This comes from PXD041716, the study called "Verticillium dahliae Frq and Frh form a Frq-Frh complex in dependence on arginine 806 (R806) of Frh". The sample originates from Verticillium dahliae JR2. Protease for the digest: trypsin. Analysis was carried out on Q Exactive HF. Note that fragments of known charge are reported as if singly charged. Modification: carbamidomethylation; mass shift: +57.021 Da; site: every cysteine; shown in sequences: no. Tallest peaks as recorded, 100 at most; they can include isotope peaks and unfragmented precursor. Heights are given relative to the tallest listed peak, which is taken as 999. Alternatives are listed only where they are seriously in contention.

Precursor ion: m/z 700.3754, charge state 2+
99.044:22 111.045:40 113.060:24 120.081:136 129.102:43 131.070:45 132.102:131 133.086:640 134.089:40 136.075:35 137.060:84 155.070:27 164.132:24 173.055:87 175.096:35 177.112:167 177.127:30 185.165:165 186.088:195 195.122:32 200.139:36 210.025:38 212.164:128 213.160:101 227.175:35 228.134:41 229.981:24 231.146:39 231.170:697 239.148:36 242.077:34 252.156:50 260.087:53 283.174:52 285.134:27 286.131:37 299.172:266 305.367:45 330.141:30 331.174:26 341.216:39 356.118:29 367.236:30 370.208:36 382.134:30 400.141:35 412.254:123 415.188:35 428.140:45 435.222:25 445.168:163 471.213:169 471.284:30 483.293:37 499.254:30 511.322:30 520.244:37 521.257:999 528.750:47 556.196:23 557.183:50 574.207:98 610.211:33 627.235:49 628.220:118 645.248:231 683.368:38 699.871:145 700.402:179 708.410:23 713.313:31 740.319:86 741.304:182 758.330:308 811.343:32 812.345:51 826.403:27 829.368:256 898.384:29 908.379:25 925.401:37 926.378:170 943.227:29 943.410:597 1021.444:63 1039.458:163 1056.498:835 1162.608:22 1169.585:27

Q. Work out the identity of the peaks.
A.
1056.498,b11
231.170,y2
943.410,b10
758.330,b8
299.172,internal-IAN
829.368,b9
645.248,b7
186.088,internal-NA
741.304,b8-NH3
926.378,b10-NH3
445.168,b5
1039.458,b11-NH3
132.102,y1
412.254,internal-IANL
628.220,b7-NH3
213.160,y2-H2O
574.207,b6
173.055,b2
740.319,b8-H2O
260.087,b3
812.345,b9-NH3
557.183,b6-NH3
627.235,b7-H2O
428.140,b5-NH3
228.134,internal-NL
341.216,internal-NLL
925.401,b10-H2O
200.139,internal-NL-CO
370.208,internal-AIAN
227.175,internal-LL
242.077,b3-H2O
330.141,internal-GSNA
356.118,b4-H2O
1169.585,b12
556.196,b6-H2O

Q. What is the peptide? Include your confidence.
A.
1) DGSNAEAIANLLVL (0.99)

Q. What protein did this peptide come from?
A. Coatomer subunit epsilon (BJF96_g1507, A0A2J8FL03), residues 233 to 246.

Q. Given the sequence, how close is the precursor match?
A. Error +0.6 ppm vs. calculated m/z 700.3750.